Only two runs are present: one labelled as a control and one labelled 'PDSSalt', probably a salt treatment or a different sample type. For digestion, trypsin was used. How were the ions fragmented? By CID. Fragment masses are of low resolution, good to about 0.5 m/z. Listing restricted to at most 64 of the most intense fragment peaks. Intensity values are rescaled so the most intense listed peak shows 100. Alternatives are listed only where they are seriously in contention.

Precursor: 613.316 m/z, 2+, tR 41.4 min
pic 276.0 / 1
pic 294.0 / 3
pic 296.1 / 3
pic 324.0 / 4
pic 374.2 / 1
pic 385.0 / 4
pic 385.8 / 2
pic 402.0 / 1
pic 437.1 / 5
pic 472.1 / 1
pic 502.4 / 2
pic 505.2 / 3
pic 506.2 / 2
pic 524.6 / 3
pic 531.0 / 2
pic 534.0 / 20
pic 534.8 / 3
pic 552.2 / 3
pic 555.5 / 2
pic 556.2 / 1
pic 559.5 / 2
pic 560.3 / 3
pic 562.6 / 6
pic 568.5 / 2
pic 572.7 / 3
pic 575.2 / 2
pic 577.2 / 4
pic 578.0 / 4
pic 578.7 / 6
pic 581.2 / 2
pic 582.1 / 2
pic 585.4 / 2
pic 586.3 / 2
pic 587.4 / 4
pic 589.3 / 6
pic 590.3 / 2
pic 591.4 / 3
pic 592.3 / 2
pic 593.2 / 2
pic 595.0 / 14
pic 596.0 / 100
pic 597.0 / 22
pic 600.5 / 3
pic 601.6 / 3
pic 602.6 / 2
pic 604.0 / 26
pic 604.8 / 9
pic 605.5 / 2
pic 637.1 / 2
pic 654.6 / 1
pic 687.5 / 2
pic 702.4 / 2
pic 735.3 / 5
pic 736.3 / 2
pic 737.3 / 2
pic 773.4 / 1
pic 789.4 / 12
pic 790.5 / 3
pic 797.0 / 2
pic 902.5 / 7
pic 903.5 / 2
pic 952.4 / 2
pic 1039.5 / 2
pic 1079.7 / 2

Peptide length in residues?
10 residues in total.

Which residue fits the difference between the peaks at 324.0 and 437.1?
A difference of 113.1 is observed; it matches leucine or isoleucine (L/I), residue mass 113.1.

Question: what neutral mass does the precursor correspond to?
1224.617 Da, found by subtracting 1.00728 from the m/z and multiplying the difference by 2.

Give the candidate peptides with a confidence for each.
C(+57.02)YISLSQQVK [near certain, 99%]

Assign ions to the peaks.
a(2)	296.1
b(2)	324.0
y(3)	374.2
b(3)	437.1
y(4)	502.4
y(5)	589.3
y(5) M+1	590.3
parent-H2O++	604.0
y(6)	702.4
y(7)	789.4
y(7) M+1	790.5
y(8)	902.5
y(8) M+1	903.5

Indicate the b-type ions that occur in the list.
b2 and b3.